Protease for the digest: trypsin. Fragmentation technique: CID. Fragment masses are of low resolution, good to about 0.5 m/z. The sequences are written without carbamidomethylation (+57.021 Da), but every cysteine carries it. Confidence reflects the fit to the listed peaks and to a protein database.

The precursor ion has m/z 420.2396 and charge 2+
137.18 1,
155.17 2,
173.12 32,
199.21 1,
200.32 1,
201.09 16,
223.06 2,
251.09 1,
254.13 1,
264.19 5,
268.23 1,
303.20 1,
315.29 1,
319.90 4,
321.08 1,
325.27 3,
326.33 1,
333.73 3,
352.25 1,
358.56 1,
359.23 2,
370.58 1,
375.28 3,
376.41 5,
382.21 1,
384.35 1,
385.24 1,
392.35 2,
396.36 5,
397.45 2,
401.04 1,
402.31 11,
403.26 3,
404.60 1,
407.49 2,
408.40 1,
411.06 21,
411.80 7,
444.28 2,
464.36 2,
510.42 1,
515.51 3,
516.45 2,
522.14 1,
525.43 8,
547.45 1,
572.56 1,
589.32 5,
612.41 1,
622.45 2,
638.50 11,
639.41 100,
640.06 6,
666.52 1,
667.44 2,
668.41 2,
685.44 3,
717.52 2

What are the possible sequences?
- SLNEAGIK(+8)	99%

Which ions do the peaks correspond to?
155.17 -> y1, 173.12 -> a2, 201.09 -> b2, 325.27 -> y3, 396.36 -> y4, 411.06 -> p-18(2+), 525.43 -> y5, 639.41 -> y6, 685.44 -> b7